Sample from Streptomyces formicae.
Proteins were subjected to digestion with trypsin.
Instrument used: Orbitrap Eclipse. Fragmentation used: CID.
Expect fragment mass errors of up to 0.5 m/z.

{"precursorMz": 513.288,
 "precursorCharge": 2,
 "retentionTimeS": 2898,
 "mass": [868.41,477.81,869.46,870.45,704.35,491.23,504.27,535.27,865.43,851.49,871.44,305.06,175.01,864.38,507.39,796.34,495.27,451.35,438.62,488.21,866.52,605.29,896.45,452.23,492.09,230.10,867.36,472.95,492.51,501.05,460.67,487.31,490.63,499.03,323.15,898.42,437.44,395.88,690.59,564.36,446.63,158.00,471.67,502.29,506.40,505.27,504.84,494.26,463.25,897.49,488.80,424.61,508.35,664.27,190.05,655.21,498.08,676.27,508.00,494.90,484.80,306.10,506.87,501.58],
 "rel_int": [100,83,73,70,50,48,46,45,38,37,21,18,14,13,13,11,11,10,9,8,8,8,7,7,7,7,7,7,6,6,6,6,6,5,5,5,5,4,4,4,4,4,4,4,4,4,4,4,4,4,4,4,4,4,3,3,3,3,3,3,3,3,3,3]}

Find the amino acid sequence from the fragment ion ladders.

In neutral form, the 2+ precursor at m/z 513.288 has a mass of 1024.561 Da.

y series, read from the C-terminus, beginning at water plus a proton (19.018):
y1 175.01: +155.99 = R
y(n) 535.27: +360.26 = a stretch of undetermined residues
y(n) 664.27: +129.00 = E
Mass difference, last y ion to MH+: 361.30 = G with the terminal +304.21

b series, reading in from the N-terminus, initial value a proton (1.007):
b(n) 491.23: +490.22 = a gap, perhaps W, or A + D, or E + G, or S + V, after taking off the terminal +304.21
b(n) 605.29: +114.06 = a gap consistent with N, or G + G
b(n) 704.35: +99.06 = V
b(n) 851.49: +147.14 = F
What remains between the final b ion and the whole peptide (MH+, less water)? 156.07 = R

Sequence with mass gaps: (tmtpro)-GE[gap 114.06]VFR.

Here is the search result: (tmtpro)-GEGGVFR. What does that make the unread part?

GG accounts for the 114.06 gap (calc. 114.043).
Total: 1024.563 Da calculated, 1024.561 Da from the precursor.

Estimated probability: 0.98
Fragment annotation: {"175.01": "y1", "305.06": "y2-NH3", "463.25": "a2", "491.23": "b2", "492.09": "b2 isotope", "504.27": "p-H2O++", "535.27": "y5", "605.29": "b4", "664.27": "y6", "704.35": "b5", "851.49": "b6"}